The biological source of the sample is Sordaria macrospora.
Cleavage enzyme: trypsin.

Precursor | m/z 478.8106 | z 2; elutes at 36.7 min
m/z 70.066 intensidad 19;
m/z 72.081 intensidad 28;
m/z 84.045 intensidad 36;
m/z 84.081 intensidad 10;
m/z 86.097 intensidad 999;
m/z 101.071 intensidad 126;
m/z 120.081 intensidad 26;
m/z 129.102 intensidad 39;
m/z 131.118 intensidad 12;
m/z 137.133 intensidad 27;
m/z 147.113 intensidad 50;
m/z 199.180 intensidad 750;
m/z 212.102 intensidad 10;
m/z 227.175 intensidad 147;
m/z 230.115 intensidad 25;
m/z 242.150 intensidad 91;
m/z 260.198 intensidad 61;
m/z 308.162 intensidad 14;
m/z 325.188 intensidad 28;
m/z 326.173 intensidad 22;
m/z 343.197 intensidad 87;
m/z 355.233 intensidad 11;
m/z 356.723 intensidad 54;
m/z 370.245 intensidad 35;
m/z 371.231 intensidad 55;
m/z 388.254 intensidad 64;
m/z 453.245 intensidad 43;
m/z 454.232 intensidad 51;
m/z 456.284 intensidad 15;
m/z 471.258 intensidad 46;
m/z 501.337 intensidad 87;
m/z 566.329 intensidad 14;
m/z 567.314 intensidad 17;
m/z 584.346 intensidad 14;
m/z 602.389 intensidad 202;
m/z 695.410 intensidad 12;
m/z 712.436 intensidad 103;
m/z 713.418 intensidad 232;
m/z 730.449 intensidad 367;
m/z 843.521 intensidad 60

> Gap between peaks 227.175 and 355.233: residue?
The spacing comes out at 128.058. That corresponds to glutamine (Q), residue mass 128.059.

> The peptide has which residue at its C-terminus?
That is lysine (K).

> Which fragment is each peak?
84.05 -> imm. Q-NH3 | 84.08 -> imm. K-NH3 | 86.10 -> imm. L/I | 101.07 -> imm. Q | 129.10 -> y1-H2O | 147.11 -> y1 | 199.18 -> a2 | 212.10 -> QT-H2O internal | 227.18 -> b2 | 230.12 -> QT internal | 242.15 -> IQ internal | 260.20 -> y2 | 325.19 -> IQT-H2O internal | 343.20 -> IQT internal | 355.23 -> b3 | 356.72 -> y6-H2O²⁺ | 370.25 -> y3-H2O | 371.23 -> y3-NH3 | 388.25 -> y3 | 456.28 -> b4 | 471.26 -> QTLQ internal | 501.34 -> y4 | 602.39 -> y5 | 712.44 -> y6-H2O | 713.42 -> y6-NH3 | 730.45 -> y6 | 843.52 -> y7

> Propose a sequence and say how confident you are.
IIQTLQIK
Assignment confidence: confident